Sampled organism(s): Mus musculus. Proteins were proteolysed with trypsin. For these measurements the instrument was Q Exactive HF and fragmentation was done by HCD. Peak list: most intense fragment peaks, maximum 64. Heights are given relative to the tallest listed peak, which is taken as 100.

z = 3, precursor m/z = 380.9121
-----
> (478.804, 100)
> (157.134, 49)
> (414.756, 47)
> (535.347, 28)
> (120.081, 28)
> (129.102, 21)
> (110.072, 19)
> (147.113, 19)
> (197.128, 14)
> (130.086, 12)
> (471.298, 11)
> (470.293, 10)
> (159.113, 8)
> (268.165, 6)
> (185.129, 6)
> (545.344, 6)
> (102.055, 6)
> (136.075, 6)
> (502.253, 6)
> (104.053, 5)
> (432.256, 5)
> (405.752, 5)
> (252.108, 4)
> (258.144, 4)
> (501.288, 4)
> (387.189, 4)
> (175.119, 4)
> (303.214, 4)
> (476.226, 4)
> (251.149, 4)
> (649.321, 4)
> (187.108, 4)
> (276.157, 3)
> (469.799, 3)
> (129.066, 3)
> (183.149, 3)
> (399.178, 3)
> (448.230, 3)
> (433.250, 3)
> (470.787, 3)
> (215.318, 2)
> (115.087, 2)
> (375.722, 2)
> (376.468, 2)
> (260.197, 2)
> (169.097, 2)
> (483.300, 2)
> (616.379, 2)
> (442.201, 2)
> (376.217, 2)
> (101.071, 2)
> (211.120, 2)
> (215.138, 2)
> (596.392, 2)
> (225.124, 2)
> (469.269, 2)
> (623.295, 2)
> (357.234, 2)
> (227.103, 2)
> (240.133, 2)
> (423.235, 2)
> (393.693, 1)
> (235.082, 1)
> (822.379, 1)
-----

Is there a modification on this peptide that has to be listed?
No.

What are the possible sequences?
AIARLALERK
Confidence in the match: 0.99
Next best: -

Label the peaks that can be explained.
478.804	y8++
157.134	a2+
535.347	y9++
129.102	y1-H2O+
147.113	y1+
130.086	y1-NH3+
470.293	y8-NH3++
185.129	b2+
545.344	y4+
102.055	immonium E
432.256	y3+
303.214	y2+
469.799	y8-H2O++
616.379	y5+
596.392	b6+
357.234	y9+++